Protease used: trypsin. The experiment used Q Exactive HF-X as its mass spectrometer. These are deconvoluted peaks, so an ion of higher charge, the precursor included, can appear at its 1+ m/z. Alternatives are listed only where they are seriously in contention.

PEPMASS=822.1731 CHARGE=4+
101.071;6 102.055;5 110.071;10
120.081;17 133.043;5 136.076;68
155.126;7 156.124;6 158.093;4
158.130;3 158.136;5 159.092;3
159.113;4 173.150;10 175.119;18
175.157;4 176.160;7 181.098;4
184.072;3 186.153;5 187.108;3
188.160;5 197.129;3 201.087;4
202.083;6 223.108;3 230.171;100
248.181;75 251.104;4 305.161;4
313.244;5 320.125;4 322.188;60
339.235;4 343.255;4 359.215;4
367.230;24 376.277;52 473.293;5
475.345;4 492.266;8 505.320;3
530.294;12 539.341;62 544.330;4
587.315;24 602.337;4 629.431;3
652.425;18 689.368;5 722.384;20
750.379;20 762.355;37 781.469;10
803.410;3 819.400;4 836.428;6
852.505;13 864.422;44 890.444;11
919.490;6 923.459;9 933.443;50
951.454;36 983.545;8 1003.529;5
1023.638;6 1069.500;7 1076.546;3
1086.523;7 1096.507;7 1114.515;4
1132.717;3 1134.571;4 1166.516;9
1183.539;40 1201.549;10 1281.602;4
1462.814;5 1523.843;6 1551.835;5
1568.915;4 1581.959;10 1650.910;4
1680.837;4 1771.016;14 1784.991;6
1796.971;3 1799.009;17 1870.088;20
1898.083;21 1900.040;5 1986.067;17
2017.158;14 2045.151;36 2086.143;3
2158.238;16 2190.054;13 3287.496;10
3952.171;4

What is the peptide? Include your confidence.
(tmt)-HYGYNSYSVSNSEK(tmt)DIMAEIYK(tmt)
Conf.: high
Alternative assignments: n/a

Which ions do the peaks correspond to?
* 102.06 = E immonium
* 110.07 = H immonium
* 136.08 = Y immonium
* 159.11 = internal SV-CO
* 184.07 = internal NS-H2O
* 187.11 = internal SV
* 201.09 = internal AE
* 202.08 = internal NS
* 223.11 = internal SY-CO
* 230.17 = cleaved tag
* 251.10 = internal SY
* 339.24 = a1
* 367.23 = b1
* 376.28 = y1
* 473.29 = internal K(tmt)D
* 530.29 = b2
* 539.34 = y2
* 587.32 = b3
* 602.34 = internal EK(tmt)D
* 652.43 = y3
* 689.37 = internal SEK(tmt)D
* 722.38 = a4
* 750.38 = b4
* 781.47 = y4
* 836.43 = a5
* 852.51 = y5
* 864.42 = b5
* 923.46 = a6
* 933.44 = b6-H2O
* 951.45 = b6
* 983.55 = y6
* 1086.52 = b15-H2O²⁺
* 1096.51 = b7-H2O
* 1114.52 = b7
* 1183.54 = b8-H2O
* 1201.55 = b8
* 1568.92 = y9
* 1784.99 = y11
* 1986.07 = y13
* 2190.05 = b15

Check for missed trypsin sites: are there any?
1 missed: after K14.